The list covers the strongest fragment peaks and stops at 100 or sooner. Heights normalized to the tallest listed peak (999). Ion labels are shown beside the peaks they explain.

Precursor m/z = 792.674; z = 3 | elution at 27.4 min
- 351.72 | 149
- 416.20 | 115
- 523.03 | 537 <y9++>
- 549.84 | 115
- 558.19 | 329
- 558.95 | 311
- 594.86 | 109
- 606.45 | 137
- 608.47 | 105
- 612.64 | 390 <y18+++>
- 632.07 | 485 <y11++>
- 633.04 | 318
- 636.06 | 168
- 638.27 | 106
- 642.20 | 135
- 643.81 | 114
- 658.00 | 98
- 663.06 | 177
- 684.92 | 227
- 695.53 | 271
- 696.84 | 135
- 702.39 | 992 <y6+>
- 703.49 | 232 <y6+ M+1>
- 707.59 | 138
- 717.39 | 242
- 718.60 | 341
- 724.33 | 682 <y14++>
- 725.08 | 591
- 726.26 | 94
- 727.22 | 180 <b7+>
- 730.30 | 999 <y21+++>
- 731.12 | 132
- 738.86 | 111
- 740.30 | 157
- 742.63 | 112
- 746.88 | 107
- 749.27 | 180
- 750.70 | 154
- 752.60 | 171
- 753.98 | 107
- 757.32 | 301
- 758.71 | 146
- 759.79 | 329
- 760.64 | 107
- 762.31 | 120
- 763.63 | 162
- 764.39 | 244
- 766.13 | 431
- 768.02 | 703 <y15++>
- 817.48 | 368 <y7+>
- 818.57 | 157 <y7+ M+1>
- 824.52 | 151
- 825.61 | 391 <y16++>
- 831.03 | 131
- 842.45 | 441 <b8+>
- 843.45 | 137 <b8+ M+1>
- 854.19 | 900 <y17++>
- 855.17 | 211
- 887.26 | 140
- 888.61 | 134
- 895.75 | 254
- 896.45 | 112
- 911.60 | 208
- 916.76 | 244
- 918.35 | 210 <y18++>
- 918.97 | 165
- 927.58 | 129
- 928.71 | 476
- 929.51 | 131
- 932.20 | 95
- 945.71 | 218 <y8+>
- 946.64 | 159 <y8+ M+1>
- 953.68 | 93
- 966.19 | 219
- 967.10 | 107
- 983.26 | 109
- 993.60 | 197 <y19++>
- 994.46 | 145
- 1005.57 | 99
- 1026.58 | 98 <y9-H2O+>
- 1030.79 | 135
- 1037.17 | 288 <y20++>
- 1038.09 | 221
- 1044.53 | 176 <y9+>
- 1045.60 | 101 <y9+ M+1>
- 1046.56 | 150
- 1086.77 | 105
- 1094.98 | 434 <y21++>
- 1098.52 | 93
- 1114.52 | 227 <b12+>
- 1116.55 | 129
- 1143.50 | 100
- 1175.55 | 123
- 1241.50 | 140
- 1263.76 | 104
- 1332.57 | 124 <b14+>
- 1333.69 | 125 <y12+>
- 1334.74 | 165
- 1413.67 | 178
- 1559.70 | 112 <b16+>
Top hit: GMDSC(triox)KGDSGGAFAVQDPNDKTK
Reliability: 0.85
Could also be: none in contention
Elemental formula: C94H150N28O40S2 | Monoisotopic mass: 2375.0006 Da | Matched intensity: 44% | Source protein: Complement C1s subcomponent (C1S, P09871) | Protein positions: 624-646 | Protein's organism: Homo sapiens | Observed mass: 2375.000 Da | Order not shown by the fragments: G1-M2, F13-A14, P18-K23

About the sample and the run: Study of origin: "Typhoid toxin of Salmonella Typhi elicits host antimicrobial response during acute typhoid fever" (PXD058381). Species sampled: Homo sapiens. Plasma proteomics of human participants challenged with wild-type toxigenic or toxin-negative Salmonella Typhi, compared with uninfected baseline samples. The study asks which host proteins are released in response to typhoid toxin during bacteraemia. The sample: material: blood plasma, immunodepleted of 14 abundant proteins. The proteins were cleaved with trypsin. Measured on LTQ Orbitrap Elite (CID). The fragment scans are low resolution (about ±0.5 m/z).